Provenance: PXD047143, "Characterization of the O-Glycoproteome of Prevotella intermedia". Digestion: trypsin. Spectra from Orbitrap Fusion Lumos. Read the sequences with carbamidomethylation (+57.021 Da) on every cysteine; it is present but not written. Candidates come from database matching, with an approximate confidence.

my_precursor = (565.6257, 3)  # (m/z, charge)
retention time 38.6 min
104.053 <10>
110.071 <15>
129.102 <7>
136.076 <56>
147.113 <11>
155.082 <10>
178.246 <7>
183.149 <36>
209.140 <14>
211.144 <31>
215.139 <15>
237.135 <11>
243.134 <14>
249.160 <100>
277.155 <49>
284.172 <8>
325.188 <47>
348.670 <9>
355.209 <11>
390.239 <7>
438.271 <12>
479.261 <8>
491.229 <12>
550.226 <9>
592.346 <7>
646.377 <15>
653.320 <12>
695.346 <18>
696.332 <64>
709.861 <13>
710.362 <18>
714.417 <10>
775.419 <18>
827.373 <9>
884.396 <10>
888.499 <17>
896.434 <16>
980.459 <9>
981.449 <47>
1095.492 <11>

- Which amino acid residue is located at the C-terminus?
  Lysine, K.

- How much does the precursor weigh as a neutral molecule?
  1693.855 Da, which is the difference m/z − 1.00728 multiplied by 3.

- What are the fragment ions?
  M immonium at 104.053, H immonium at 110.071, y(1)-H2O at 129.102, Y immonium at 136.076, y(1) at 147.113, int(PG) at 155.082, int(LP-CO) at 183.149, int(LP) at 211.144, a(2) at 249.160, b(2) at 277.155, y(2) at 284.172, int(PIN) at 325.188, y(6)^2+ at 348.670, y(3) at 355.209, b(3) at 390.239, int(LPIN) at 438.271, int(PINPG) at 479.261, y(9)^2+ at 491.229, int(PQ(+0.98)DAH) at 550.226, y(12)^2+ at 653.320, y(6) at 696.332, y(13)^2+ at 709.861, y(13)^2+ isotope at 710.362, b(6) at 714.417, y(7) at 827.373, y(8) at 884.396, y(9) at 981.449, y(10) at 1095.492

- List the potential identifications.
  1) YILPINPGMPQ(+0.98)DAHK | 95%